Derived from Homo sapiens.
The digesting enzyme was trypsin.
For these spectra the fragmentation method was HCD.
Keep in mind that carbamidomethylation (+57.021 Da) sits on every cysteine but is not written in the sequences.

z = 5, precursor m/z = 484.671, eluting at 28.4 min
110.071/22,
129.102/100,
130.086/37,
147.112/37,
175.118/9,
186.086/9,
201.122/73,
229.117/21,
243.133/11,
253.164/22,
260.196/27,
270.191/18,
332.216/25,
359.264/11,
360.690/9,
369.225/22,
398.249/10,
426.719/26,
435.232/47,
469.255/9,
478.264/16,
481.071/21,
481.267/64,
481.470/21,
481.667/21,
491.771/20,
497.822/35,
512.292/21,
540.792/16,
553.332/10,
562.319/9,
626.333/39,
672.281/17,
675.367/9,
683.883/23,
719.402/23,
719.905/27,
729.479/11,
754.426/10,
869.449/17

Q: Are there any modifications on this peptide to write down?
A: No, none.

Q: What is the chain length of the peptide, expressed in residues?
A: 20 amino acid residues.

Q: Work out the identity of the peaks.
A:
- 147.112: y1
- 260.196: y2
- 359.264: y3
- 729.479: y6
- 497.822: y8++
- 332.216: y8+++
- 683.883: y11++
- 719.402: y12++
- 270.191: b2
- 398.249: b3
- 512.292: b4
- 626.333: b5
- 754.426: b6
- 869.449: b7
- 435.232: b7++
- 491.771: b8++
- 129.102: y1-H2O
- 130.086: y1-NH3
- 553.332: y9-H2O++
- 675.367: y11-NH3++
- 253.164: b2-NH3
- 426.719: b7-NH3++
- 481.071: p-H2O^5
- 481.267: p-NH3^5
- 186.086: internal AN
- 201.122: internal DI-CO
- 229.117: internal DI
- 243.133: internal IE
- 110.071: H immonium
- 481.470: p-NH3^5 M+1
- 481.667: p-NH3^5 M+2
- 719.905: y12++ M+1

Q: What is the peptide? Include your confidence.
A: LRQNNKDIANEEHKKIEVLK, probability 0.99

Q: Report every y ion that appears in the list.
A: y1, y2, y3, y6, y8, y11 and y12.

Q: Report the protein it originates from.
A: Testis-expressed protein 9 (TEX9, Q8N6V9), residues 316 to 335.

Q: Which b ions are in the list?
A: b2, b3, b4, b5, b6, b7 and b8.

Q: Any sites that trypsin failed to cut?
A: 4 altogether: after R2, K6, K14 and K15.